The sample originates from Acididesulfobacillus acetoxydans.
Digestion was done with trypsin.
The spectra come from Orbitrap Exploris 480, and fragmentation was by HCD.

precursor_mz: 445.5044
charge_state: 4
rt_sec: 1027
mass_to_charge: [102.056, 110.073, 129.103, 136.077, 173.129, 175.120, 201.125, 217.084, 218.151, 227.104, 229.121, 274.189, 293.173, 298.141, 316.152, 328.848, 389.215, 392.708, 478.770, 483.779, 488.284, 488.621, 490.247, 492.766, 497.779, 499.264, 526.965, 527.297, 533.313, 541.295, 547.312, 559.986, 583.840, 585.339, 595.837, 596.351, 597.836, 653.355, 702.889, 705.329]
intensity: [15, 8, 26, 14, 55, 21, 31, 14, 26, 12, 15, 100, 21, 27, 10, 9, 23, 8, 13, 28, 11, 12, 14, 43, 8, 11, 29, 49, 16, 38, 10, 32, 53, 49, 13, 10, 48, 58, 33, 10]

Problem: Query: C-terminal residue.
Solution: Arginine, R.

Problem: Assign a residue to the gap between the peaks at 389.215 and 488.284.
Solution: That is a gap of 99.069, so it matches valine (V) (residue mass 99.068).

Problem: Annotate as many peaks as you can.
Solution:
immonium E: 102.06
a2: 173.13
y1: 175.12
b2: 201.13
internal EP: 227.10
y2: 274.19
b5(2+): 293.17
b3-H2O: 298.14
b3: 316.15
b9(3+): 328.85
y3: 389.22
y4: 488.28
y13(3+): 488.62
b9(2+): 492.77
y14(3+): 526.97
y14(3+)+i: 527.30
b10(2+): 541.30
y15(3+): 559.99
b5: 585.34
b11(2+): 597.84

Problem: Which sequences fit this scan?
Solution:
  TVDRIGGREPIPVDVR: near certain

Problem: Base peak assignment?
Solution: The peak at m/z 274.189 is y2: the last 2 residues (VR), charge 1+.